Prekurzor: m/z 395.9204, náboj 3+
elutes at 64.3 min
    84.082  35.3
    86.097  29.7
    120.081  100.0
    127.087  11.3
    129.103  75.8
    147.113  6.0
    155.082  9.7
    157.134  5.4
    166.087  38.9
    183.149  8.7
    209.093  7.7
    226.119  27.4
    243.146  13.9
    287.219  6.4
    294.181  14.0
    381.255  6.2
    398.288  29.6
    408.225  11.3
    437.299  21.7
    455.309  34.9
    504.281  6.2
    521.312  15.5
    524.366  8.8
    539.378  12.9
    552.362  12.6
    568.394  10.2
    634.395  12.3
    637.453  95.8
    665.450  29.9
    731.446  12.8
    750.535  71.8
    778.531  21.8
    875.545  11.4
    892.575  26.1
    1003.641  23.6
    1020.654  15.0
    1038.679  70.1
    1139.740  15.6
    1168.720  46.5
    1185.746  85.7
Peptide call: RLKGPLLNKF
Match probability: 99%
Formula: C56H96N16O12
Calculated monoisotopic mass: 1184.7394 Da
Mass error: +0.0 ppm
Intensity explained: 71%
Bonds covered: 7 of 9
Source protein: Complement C3 (C3, P01024)
Residues: 1201-1210
Protein's organism: Homo sapiens
Measured neutral mass: 1184.739 Da
Order taken from the database: R1-K3
Assigned peaks:
* 166.09 = y1+
* 294.18 = y2+
* 408.23 = y3+
* 521.31 = y4+
* 634.40 = y5+
* 731.45 = y6+
* 398.29 = b3+
* 455.31 = b4+
* 552.36 = b5+
* 665.45 = b6+
* 778.53 = b7+
* 892.58 = b8+
* 504.28 = y4-NH3+
* 127.09 = b2-NH3++
* 437.30 = b4-H2O+
* 875.55 = b8-NH3+
* 1003.64 = b9-NH3+
* 524.37 = a5+
* 637.45 = a6+
* 750.54 = a7+
* 1185.75 = precursor+
* 155.08 = internal GP
* 243.15 = internal NK
* 84.08 = imm(K-NH3)
* 86.10 = imm(L/I)
* 120.08 = imm(F)

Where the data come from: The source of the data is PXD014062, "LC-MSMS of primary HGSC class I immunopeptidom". Biological source: Homo sapiens. Recorded for this sample: material: ovarian tumor tissue; clinical group: high-grade serous ovarian carcinoma; extract: MHC class I immunoprecipitated peptides (W6/32). Data were acquired on peptides that had not been treated with a protease. The instrument in this experiment was Q Exactive HF.